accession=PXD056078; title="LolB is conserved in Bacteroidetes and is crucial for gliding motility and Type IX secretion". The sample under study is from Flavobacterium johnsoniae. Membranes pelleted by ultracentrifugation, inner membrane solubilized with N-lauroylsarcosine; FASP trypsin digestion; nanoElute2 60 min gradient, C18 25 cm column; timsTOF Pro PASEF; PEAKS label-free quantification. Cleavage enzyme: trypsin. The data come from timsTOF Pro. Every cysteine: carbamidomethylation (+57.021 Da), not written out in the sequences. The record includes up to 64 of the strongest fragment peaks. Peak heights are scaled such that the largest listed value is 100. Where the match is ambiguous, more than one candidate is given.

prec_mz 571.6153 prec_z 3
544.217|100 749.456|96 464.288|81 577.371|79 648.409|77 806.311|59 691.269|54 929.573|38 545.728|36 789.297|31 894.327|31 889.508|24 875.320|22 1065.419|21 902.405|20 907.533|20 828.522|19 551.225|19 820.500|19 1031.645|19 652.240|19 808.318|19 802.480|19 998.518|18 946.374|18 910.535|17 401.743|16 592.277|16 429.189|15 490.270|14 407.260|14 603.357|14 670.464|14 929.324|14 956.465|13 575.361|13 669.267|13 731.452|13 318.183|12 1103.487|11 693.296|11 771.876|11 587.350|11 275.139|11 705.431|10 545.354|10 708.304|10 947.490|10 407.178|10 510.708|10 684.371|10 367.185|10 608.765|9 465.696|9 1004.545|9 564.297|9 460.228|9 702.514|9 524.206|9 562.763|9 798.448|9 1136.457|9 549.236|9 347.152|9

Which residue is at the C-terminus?
That is lysine (K).

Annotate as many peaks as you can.
m/z 407.260: y3+ +FLK
m/z 464.288: y4+ +G
m/z 577.371: y5+ +I
m/z 648.409: y6+ +A
m/z 749.456: y7+ +T
m/z 820.500: y8+ +A
m/z 907.533: y9+ +S
m/z 429.189: b3+ +HQY
m/z 544.217: b4+ +D
m/z 806.311: b6+ +FD
m/z 1065.419: b9+ +SAT
m/z 1136.457: b10+ +A
m/z 731.452: y7-H2O+
m/z 802.480: y8-H2O+
m/z 401.743: y8-H2O++
m/z 889.508: y9-H2O+
m/z 1004.545: y10-H2O+
m/z 946.374: b8-H2O+
m/z 524.206: b9-H2O++
m/z 318.183: internal IGF

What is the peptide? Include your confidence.
HQYDFDSATAIGFLK
Confidence: 0.99
Other candidates: none found

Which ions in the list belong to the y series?
y3, y4, y5, y6, y7, y8 and y9.

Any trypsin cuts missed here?
No missed cleavages.

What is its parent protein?
Xylose isomerase (xylA, A0A1J7CRB4), residues 246 to 260.